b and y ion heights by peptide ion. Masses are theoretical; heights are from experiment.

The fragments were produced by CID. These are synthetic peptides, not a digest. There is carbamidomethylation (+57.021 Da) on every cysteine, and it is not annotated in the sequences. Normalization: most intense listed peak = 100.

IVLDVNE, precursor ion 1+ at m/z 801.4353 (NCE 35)
[
m/z 262.103 (I=9) (y2)
m/z 326.244 (I=4) (b3)
m/z 361.172 (I=6) (y3)
m/z 441.271 (I=42) (b4)
m/z 476.199 (I=14) (y4)
m/z 540.339 (I=100) (b5)
m/z 589.283 (I=44) (y5)
m/z 654.382 (I=55) (b6)
]

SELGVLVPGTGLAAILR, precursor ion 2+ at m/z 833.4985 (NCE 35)
[
m/z 486.256 (I=4) (b5)
m/z 599.340 (I=9) (b6)
m/z 698.408 (I=49) (b7)
m/z 713.467 (I=3) (y7)
m/z 725.461 (I=2) (y15(2+))
m/z 789.983 (I=1) (y16(2+))
m/z 795.461 (I=2) (b8)
m/z 814.515 (I=2) (y8)
m/z 871.536 (I=1) (y9)
m/z 953.530 (I=2) (b10)
m/z 968.589 (I=100) (y10)
m/z 1067.657 (I=19) (y11)
m/z 1180.741 (I=15) (y12)
m/z 1378.794 (I=1) (b15)
]

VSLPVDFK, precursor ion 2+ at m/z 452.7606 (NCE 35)
[
m/z 147.113 (I=3) (y1)
m/z 187.108 (I=15) (b2)
m/z 254.642 (I=1) (y4(2+))
m/z 294.181 (I=17) (y2)
m/z 300.192 (I=4) (b3)
m/z 303.168 (I=2) (y5(2+))
m/z 359.710 (I=24) (y6(2+))
m/z 397.245 (I=1) (b4)
m/z 403.226 (I=2) (y7(2+))
m/z 409.208 (I=6) (y3)
m/z 508.277 (I=1) (y4)
m/z 605.329 (I=100) (y5)
m/z 611.340 (I=10) (b6)
m/z 718.413 (I=42) (y6)
m/z 758.408 (I=2) (b7)
m/z 805.445 (I=14) (y7)
]

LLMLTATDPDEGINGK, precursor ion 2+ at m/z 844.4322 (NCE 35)
[
m/z 318.177 (I=9) (y3)
m/z 358.216 (I=9) (b3)
m/z 415.206 (I=5) (y8(2+))
m/z 431.261 (I=2) (y4)
m/z 471.300 (I=9) (b4)
m/z 472.720 (I=5) (y9(2+))
m/z 488.283 (I=9) (y5)
m/z 523.243 (I=5) (y10(2+))
m/z 558.762 (I=4) (y11(2+))
m/z 572.348 (I=18) (b5)
m/z 609.286 (I=7) (y12(2+))
m/z 617.325 (I=9) (y6)
m/z 643.385 (I=32) (b6)
m/z 665.828 (I=16) (y13(2+))
m/z 731.348 (I=18) (y14(2+))
m/z 732.352 (I=23) (y7)
m/z 744.432 (I=19) (b7)
m/z 787.890 (I=39) (y15(2+))
m/z 829.405 (I=100) (y8)
m/z 859.459 (I=23) (b8)
m/z 944.432 (I=54) (y9)
m/z 956.512 (I=4) (b9)
m/z 1045.480 (I=67) (y10)
m/z 1071.539 (I=14) (b10)
m/z 1116.517 (I=56) (y11)
m/z 1200.582 (I=11) (b11)
m/z 1217.564 (I=44) (y12)
m/z 1257.603 (I=5) (b12)
m/z 1330.649 (I=9) (y13)
m/z 1370.687 (I=12) (b13)
m/z 1461.689 (I=5) (y14)
m/z 1484.730 (I=9) (b14)
m/z 1541.752 (I=4) (b15)
]

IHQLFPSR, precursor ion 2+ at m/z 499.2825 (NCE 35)
[
m/z 246.650 (I=2) (b4(2+))
m/z 251.150 (I=52) (b2)
m/z 359.204 (I=16) (y3)
m/z 379.209 (I=25) (b3)
m/z 442.741 (I=57) (y7(2+))
m/z 492.293 (I=4) (b4)
m/z 506.272 (I=18) (y4)
m/z 619.356 (I=37) (y5)
m/z 639.361 (I=12) (b5)
m/z 747.415 (I=100) (y6)
]

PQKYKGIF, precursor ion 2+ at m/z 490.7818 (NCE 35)
[
m/z 166.086 (I=5) (y1)
m/z 226.119 (I=19) (b2)
m/z 279.170 (I=3) (y2)
m/z 314.179 (I=1) (y5(2+))
m/z 323.190 (I=6) (b5(2+))
m/z 336.192 (I=1) (y3)
m/z 351.700 (I=3) (b6(2+))
m/z 354.214 (I=5) (b3)
m/z 378.226 (I=2) (y6(2+))
m/z 408.242 (I=100) (b7(2+))
m/z 442.255 (I=5) (y7(2+))
m/z 464.287 (I=9) (y4)
m/z 517.277 (I=6) (b4)
m/z 627.350 (I=19) (y5)
m/z 645.372 (I=9) (b5)
m/z 702.393 (I=5) (b6)
m/z 755.445 (I=48) (y6)
m/z 815.477 (I=12) (b7)
m/z 883.504 (I=6) (y7)
]

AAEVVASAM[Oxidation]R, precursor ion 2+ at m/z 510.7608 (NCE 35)
[
m/z 175.119 (I=4) (y1)
m/z 272.124 (I=14) (b3)
m/z 322.154 (I=27) (y2)
m/z 325.668 (I=2) (y6(2+))
m/z 371.193 (I=37) (b4)
m/z 393.191 (I=25) (y3)
m/z 439.724 (I=19) (y8(2+))
m/z 470.261 (I=68) (b5)
m/z 480.223 (I=75) (y4)
m/z 541.298 (I=54) (b6)
m/z 551.261 (I=100) (y5)
m/z 628.330 (I=20) (b7)
m/z 650.329 (I=73) (y6)
m/z 699.367 (I=21) (b8)
m/z 749.397 (I=20) (y7)
m/z 846.403 (I=8) (b9)
m/z 878.440 (I=4) (y8)
]

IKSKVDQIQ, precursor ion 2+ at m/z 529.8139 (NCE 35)
[
m/z 242.186 (I=21) (b2)
m/z 260.160 (I=17) (y2)
m/z 329.218 (I=4) (b3)
m/z 336.208 (I=3) (b6(2+))
m/z 365.708 (I=2) (y6(2+))
m/z 388.219 (I=11) (y3)
m/z 400.237 (I=9) (b7(2+))
m/z 409.224 (I=7) (y7(2+))
m/z 457.313 (I=54) (b4)
m/z 473.272 (I=42) (y8(2+))
m/z 503.246 (I=23) (y4)
m/z 556.382 (I=10) (b5)
m/z 602.314 (I=5) (y5)
m/z 671.409 (I=36) (b6)
m/z 730.409 (I=6) (y6)
m/z 799.467 (I=27) (b7)
m/z 817.441 (I=100) (y7)
m/z 912.551 (I=94) (b8)
m/z 945.536 (I=3) (y8)
]

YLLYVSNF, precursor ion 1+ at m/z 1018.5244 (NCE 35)
[
m/z 367.161 (I=8) (y3)
m/z 390.239 (I=22) (b3)
m/z 466.230 (I=14) (y4)
m/z 553.302 (I=35) (b4)
m/z 629.293 (I=37) (y5)
m/z 652.370 (I=100) (b5)
m/z 739.403 (I=36) (b6)
m/z 742.377 (I=26) (y6)
m/z 853.445 (I=43) (b7)
]